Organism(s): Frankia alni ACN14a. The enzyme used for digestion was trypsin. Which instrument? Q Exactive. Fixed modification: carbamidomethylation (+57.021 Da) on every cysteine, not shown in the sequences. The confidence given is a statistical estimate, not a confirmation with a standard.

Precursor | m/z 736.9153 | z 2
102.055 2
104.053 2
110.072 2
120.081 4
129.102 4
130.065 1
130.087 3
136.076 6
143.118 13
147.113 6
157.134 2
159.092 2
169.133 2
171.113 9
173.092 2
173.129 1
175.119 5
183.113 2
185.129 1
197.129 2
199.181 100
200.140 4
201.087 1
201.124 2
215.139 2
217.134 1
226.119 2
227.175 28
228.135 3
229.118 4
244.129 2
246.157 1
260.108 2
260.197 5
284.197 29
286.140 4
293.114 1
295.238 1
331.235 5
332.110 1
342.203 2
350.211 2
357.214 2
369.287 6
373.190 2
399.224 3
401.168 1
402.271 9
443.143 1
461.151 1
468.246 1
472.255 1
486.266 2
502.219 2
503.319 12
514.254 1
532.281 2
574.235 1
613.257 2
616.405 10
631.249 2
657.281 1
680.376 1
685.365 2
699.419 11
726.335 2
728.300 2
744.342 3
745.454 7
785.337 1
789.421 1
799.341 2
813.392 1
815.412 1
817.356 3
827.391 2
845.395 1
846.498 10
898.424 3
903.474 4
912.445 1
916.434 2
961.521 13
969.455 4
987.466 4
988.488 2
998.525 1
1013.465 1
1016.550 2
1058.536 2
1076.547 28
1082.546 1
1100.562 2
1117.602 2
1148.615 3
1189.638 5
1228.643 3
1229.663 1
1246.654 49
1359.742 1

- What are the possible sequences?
  LIGLDDTELTAALK (prob. 99%)

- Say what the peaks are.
  immonium E = 102.055, y1-H2O = 129.102, y1-NH3 = 130.087, internal-IG-CO = 143.118, y1 = 147.113, internal-AL-CO = 157.134, internal-IG = 171.113, internal-TA = 173.092, internal-AL = 185.129, internal-LT-H2O = 197.129, a2 = 199.181, internal-LD-CO = 201.124, internal-LT = 215.139, internal-TAA-H2O = 226.119, b2 = 227.175, internal-LD = 229.118, internal-TAA = 244.129, y2 = 260.197, b3 = 284.197, internal-GLD = 286.140, y3 = 331.235, internal-DDT = 332.110, internal-LTAA = 357.214, internal-IGLD = 399.224, internal-GLDD = 401.168, y4 = 402.271, internal-DDTE = 461.151, y9-H2O^2+ = 472.255, y5 = 503.319, y6 = 616.405, y13^2+ = 680.376, y8 = 846.498, y9 = 961.521, y10-H2O = 1058.536, y10 = 1076.547, y11 = 1189.638, y12-H2O = 1228.643, y12 = 1246.654, y13 = 1359.742